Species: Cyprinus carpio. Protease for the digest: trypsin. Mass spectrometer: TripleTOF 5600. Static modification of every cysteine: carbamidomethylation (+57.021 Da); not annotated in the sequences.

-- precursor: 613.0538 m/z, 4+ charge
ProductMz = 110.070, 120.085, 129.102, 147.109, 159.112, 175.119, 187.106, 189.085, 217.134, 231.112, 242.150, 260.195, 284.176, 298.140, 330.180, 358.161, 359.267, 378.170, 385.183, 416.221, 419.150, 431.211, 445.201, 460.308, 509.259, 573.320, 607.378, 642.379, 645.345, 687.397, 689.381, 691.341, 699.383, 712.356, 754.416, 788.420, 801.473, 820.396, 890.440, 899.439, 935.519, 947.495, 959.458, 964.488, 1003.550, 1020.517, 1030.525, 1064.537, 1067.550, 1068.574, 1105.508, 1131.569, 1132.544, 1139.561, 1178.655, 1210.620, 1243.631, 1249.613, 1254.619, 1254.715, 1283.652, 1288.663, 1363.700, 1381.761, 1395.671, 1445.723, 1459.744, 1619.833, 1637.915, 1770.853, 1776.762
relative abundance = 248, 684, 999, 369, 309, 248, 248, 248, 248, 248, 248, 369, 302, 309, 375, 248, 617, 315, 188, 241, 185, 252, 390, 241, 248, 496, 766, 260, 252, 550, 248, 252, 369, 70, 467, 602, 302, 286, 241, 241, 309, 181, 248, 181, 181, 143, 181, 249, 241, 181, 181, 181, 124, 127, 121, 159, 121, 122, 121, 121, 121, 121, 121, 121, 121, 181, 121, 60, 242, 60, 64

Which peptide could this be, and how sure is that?
ESVSDNPFKKGETFEM[Oxidation]FTVIK (very strong)

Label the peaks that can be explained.
147.109 [y1+], 260.195 [y2+], 359.267 [y3+], 460.308 [y4+], 607.378 [y5+], 754.416 [y6+], 1030.525 [y8+], 1131.569 [y9+], 1445.723 [y12+], 1132.544 [b10+], 129.102 [y1-H2O+], 298.140 [b3-H2O+], 189.085 [a2+]

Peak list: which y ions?
y1, y2, y3, y4, y5, y6, y8, y9 and y12.

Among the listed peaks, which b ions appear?
b10.

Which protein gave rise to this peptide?
Uncharacterized protein lgals4 isoform X3 (lgals4, A0A9R0BDJ3), residues 112 to 132 (not unique: other genes encoding it, 10).